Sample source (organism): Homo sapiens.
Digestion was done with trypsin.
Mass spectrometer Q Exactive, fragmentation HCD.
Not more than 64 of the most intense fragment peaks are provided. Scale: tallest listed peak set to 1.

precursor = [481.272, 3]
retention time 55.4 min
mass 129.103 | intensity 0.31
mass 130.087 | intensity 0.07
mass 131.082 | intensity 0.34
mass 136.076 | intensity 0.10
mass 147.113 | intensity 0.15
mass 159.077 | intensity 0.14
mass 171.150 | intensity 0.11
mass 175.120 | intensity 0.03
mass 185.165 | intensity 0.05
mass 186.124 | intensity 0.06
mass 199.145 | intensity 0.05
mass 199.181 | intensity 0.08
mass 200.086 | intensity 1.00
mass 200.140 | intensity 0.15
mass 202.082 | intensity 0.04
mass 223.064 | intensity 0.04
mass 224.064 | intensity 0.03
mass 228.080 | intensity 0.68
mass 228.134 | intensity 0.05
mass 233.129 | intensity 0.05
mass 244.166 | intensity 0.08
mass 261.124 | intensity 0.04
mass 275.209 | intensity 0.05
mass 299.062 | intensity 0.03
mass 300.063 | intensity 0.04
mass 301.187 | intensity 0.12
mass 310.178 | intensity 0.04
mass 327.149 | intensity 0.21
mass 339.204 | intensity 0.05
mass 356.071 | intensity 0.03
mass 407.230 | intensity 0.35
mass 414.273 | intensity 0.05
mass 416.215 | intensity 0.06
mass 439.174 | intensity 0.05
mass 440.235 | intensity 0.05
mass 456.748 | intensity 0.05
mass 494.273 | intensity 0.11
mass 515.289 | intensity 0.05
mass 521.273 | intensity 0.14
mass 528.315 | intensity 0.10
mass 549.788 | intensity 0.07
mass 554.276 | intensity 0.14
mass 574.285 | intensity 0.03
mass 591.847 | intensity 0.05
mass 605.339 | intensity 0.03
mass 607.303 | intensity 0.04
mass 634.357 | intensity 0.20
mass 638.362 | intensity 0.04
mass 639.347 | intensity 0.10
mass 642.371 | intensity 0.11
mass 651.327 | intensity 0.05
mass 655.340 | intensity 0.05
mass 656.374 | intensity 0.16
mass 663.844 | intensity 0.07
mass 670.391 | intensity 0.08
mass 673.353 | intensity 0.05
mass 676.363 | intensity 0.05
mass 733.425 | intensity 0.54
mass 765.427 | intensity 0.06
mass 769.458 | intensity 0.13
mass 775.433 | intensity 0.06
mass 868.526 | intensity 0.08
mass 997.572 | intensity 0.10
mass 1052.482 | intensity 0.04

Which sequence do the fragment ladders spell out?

A precursor at m/z 481.272 with charge 3+ means a neutral mass of 1440.794 Da.

y ladder (C-terminus first), start = water + proton (19.018):
y1 147.113: +128.095 = K
y2 244.166: +97.053 = P
y3 301.187: +57.021 = G
y4 414.273: +113.086 = L/I
y5 528.315: +114.042 = N
y6 656.374: +128.059 = Q
y7 769.458: +113.084 = L/I
y8 868.526: +99.068 = V
y9 997.572: +129.046 = E
Gap from the last y ion to MH+: 444.23 = a gap of unknown composition

b series read N-terminus first; origin at a proton (1.007):
b2 159.077: +158.070 = a gap (could be A + S, or G + T, in either order)
b(n) 574.285: +415.208 = a gap of unknown composition
b(n) 673.353: +99.068 = V

The complement of y 997.572 lies 286.16 from b 159.077: a gap of unknown composition

So far the sequence reads <gap 158.070><gap 286.16>EVLQNLGPK, with masses in place of the unread parts. Any L could be I.

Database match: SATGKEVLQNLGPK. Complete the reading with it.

Gap 158.070 -> SA (158.069)
Gap 286.16 -> TGK (286.164)
The peptide's calculated mass is 1440.794 Da.

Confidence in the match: 99%
Ions assigned: 129.103: y1-H2O, 130.087: y1-NH3, 131.082: a2, 147.113: y1, 159.077: b2, 244.166: y2, 301.187: y3, 414.273: y4, 416.215: internal TGKE, 528.315: y5, 574.285: b6, 591.847: y11++, 639.347: y6-NH3, 642.371: y12++, 655.340: b7-H2O, 656.374: y6, 673.353: b7, 769.458: y7, 868.526: y8, 997.572: y9